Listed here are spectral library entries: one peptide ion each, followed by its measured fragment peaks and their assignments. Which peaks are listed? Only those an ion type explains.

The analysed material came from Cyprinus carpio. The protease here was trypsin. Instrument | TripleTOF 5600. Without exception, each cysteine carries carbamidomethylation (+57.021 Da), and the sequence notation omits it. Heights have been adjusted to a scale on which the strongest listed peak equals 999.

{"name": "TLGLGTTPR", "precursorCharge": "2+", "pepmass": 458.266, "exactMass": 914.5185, "mz": [175.1220, 187.1450, 215.1413, 272.1603, 355.2041, 474.2643, 531.2988, 644.3828, 701.4011], "intensity": [117, 311, 57, 59, 87, 63, 102, 78, 999], "annotation": ["y(1)", "a(2)", "b(2)", "b(3)", "y(3)-H2O", "y(4)", "y(5)", "y(6)", "y(7)"]}
Estimated confidence: 98%

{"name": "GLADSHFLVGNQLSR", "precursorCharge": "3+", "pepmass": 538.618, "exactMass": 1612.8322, "mz": [110.0740, 120.0811, 143.1177, 171.1130, 175.1180, 225.0976, 245.1248, 262.1528, 285.1358, 340.1263, 372.1682, 375.2338, 411.1581, 487.1907, 503.2889, 581.2645, 617.3319, 629.3333, 657.3307, 674.3536, 686.8523, 713.3751, 722.3721, 728.3466, 756.3961, 773.4281, 841.4230, 869.4805, 886.5079, 940.4965, 1016.5452, 1033.5773, 1170.6310, 1426.7072], "intensity": [52, 47, 548, 149, 83, 131, 50, 159, 51, 66, 126, 199, 143, 79, 138, 37, 182, 84, 155, 999, 94, 37, 380, 162, 98, 609, 181, 123, 558, 70, 64, 640, 68, 74], "annotation": ["Imm-H", "Imm-F", "a(2)", "b(2)", "y(1)", "internal SH", "y(2)-NH3", "y(2)", "internal HF", "internal DSH", "internal SHF", "y(3)", "internal ADSH", "internal DSHF", "y(4)", "b(6)", "y(5)", "y(11)(2+)", "y(6)-NH3", "y(6)", "y(12)(2+)", "y(13)-H2O(2+)", "y(13)(2+)", "b(7)", "y(7)-NH3", "y(7)", "b(8)", "y(8)-NH3", "y(8)", "b(9)", "y(9)-NH3", "y(9)", "y(10)", "y(13)-NH3"]}
Estimated confidence: 99%

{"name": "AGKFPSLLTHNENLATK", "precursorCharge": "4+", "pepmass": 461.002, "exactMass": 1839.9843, "mz": [120.0794, 129.1011, 186.1223, 248.1612, 257.1561, 319.1936, 333.1937, 358.1339, 386.2210, 404.2284, 463.7381, 514.2639, 546.3241, 570.8102, 571.2931, 588.3137, 627.3464, 675.3554, 772.3918, 789.4059, 926.4843, 1010.4833, 1027.5144, 1437.7585], "intensity": [240, 677, 235, 681, 497, 414, 264, 199, 401, 771, 595, 475, 308, 209, 283, 882, 557, 398, 317, 999, 426, 197, 385, 351], "annotation": ["b(3)-H2O(2+)", "y(1)-H2O", "internal GK", "y(2)", "b(3)", "y(3)", "internal GKF", "internal NEN", "b(4)-H2O", "b(4)", "y(8)(2+)", "y(9)(2+)", "y(5)", "y(10)(2+)", "b(6)-NH3", "b(6)", "y(11)(2+)", "y(6)", "y(7)-NH3", "y(7)", "y(8)", "y(9)-NH3", "y(9)", "y(13)"]}
Estimated confidence: 99%

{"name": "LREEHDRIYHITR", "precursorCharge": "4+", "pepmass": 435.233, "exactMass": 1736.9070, "mz": [110.0727, 136.0768, 175.1190, 272.1365, 276.1674, 372.2296, 389.2534, 468.7354, 526.3130, 528.2690, 606.8010, 661.3505, 675.3467, 780.3621, 802.4466, 1737.9098], "intensity": [852, 339, 339, 247, 504, 247, 999, 330, 257, 339, 495, 504, 330, 165, 165, 539], "annotation": ["Imm-H", "Imm-Y", "y(1)", "internal DR", "y(2)", "y(3)-NH3", "y(3)", "b(7)(2+)", "y(4)", "b(4)", "b(9)(2+)", "y(10)-H2O(2+)", "b(10)(2+)", "b(6)", "y(6)", "p"]}
Estimated confidence: 99%